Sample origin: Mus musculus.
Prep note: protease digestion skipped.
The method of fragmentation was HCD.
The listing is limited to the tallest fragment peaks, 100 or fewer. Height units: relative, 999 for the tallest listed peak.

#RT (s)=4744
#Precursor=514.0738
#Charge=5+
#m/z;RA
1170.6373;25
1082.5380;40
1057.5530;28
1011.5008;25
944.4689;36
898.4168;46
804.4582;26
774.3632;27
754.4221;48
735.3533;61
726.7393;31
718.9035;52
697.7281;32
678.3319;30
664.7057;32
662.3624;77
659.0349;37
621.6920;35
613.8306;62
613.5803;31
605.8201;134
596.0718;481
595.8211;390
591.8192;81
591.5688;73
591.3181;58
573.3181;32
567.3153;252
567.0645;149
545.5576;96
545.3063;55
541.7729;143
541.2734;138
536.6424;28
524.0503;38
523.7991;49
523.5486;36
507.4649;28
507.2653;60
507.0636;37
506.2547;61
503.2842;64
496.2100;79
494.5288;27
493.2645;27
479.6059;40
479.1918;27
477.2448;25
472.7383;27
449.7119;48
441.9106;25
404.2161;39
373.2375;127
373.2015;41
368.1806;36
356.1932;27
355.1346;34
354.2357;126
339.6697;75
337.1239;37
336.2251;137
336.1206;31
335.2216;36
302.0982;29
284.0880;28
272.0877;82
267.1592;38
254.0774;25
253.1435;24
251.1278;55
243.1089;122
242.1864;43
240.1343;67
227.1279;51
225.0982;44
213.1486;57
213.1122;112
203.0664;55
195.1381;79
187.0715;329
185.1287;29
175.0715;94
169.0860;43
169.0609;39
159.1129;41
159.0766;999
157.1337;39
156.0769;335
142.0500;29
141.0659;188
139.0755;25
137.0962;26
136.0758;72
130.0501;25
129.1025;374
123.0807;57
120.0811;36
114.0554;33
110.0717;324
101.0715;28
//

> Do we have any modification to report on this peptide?
No.

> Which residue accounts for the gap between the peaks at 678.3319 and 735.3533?
The match is glycine (G): gap 57.0214, residue mass 57.0215.

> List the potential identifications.
DADSSVEKQVALLKALYGHGQISH (confidence 99%)

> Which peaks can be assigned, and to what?
a2 159.0766 | y1 156.0769 | b2 187.0715 | H immonium 110.0717 | y10 2+ 541.7729 | y5 541.2734 | y11 2+ 605.8201 | y2 243.1089 | int. SS 175.0715 | y12 2+ 662.3624 | y6 2+ 339.6697 | Y immonium 136.0758 | y14 3+ 503.2842 | y9 2+ 506.2547 | y7 735.3533 | int. DS 203.0664 | y13 2+ 718.9035 | y8 2+ 449.7119 | y14 2+ 754.4221 | y8 898.4168 | y2-H2O 225.0982 | int. LK 242.1864 | y10 1082.5380 | y13 3+ 479.6059 | b2-H2O 169.0609 | y11 3+ 404.2161 | int. AL-CO 157.1337 | y7 2+ 368.1806 | y17 3+ 621.6920 | y18 3+ 664.7057 | y19 3+ 697.7281 | y20 3+ 726.7393 | y6 678.3319 | b3 302.0982 | int. AL 185.1287 | b3-H2O 284.0880 | Q immonium 101.0715 | y3 356.1932 | y12 3+ 441.9106 | y9 1011.5008

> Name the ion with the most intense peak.
Identity of m/z 159.0766: a2 - the first 2 residues (DA), charge 1+, minus CO.

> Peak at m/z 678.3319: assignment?
You are looking at y6 at m/z 678.3319, which corresponds to the last 6 residues (HGQISH), charge 1+.

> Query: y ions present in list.
y1, y2, y3, y5, y6, y7, y8, y9, y10, y11, y12, y13, y14, y17, y18, y19 and y20.